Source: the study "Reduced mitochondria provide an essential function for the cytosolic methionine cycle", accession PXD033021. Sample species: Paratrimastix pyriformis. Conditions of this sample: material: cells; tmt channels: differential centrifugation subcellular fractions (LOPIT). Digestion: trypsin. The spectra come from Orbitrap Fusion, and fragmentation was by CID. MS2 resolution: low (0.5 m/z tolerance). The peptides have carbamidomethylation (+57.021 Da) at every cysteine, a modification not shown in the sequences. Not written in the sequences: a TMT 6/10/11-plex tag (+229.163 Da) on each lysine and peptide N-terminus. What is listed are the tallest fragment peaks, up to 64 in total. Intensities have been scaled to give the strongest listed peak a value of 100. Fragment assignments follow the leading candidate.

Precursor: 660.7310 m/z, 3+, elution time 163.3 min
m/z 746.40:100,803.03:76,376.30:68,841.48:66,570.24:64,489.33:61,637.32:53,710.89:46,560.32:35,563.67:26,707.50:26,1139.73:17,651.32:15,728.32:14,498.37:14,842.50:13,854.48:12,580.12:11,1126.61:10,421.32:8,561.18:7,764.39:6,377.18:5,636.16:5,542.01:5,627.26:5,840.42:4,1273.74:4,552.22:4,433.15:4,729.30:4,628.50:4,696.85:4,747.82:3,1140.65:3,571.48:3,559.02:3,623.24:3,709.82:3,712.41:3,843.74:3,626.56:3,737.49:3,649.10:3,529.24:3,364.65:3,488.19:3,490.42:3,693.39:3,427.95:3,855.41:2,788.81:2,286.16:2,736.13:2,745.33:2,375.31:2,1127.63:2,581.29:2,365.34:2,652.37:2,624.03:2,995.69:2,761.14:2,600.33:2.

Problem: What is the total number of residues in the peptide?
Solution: 14 amino acid residues.

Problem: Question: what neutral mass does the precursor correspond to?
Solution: 1979.171 Da = 3 × (m/z − 1.00728).

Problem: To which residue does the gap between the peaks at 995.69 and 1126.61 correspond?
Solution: The two peaks differ by 130.92; this matches methionine (M), residue mass 131.04.

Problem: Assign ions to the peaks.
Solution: y1 = 376.30, y2 = 489.33, y3 = 560.32, y4 = 707.50, y5 = 854.48, y8 = 1139.73, y8 2+ = 570.24, b3 = 529.24, b4 = 600.33, b5 = 728.32, b6 = 841.48, b8 = 995.69, b8 2+ = 498.37, b9 = 1126.61, b9 2+ = 563.67, b10 = 1273.74, b10 2+ = 637.32, b11 2+ = 710.89, b12 2+ = 746.40, b13 2+ = 803.03, y1 isotope = 377.18, y2 isotope = 490.42, y3 isotope = 561.18, b5 isotope = 729.30, b6 isotope = 842.50, y5 isotope = 855.41, b9 isotope = 1127.63, y8 isotope = 1140.65

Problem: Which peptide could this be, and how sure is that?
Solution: {"VSIAQIPGMFFAIK": "firm, 99%"}

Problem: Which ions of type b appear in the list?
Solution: b3, b4, b5, b6, b8, b9, b10, b11, b12 and b13.

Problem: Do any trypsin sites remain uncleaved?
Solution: None were missed.

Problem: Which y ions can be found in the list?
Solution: y1, y2, y3, y4, y5 and y8.

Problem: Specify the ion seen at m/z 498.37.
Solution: Peak at m/z 498.37, assigned b8 2+: the first 8 residues (VSIAQIPG), charge 2+.